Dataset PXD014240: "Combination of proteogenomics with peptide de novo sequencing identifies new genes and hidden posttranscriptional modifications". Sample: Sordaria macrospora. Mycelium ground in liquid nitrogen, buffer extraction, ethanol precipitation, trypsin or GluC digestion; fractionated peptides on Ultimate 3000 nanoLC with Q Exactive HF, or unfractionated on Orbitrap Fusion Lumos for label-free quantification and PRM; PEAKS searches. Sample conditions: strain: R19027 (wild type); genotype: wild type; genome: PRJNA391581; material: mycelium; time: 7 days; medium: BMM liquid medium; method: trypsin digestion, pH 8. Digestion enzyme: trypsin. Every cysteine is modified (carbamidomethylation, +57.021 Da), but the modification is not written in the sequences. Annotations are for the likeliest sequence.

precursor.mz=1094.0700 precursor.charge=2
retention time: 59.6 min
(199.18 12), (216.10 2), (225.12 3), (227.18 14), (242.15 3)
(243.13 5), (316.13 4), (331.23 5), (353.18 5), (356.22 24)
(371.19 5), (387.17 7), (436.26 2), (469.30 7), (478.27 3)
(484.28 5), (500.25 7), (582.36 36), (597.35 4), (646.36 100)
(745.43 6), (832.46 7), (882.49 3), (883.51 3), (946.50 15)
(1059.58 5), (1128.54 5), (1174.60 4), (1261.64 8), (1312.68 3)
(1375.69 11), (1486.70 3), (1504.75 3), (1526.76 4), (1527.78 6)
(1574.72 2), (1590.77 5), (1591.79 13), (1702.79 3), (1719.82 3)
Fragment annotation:
331.23  y3
478.27  y4
646.36  y6
745.43  y7
832.46  y8
946.50  y9
1059.58  y10
1174.60  y11
1261.64  y12
1375.69  y13
1590.77  y15
227.18  b2
356.22  b3
469.30  b4
597.35  b5
1128.54  b10
582.36  y6-CH4SO
1486.70  y14-NH3
199.18  a2
216.10  int QS
225.12  int IE-H2O
242.15  int LQ
243.13  int IE
316.13  int PAM[+15.9949]
353.18  int ELQ-H2O
371.19  int ELQ
387.17  int PAM[+15.9949]A
484.28  int IELQ
500.25  int PAM[+15.9949]AL
Peptide call: LIELQSQNSDINSVPAM[+15.9949]ALK (near certain, 99%)
Modifications: oxidation on M17 | Theoretical neutral mass: 2186.1253 Da | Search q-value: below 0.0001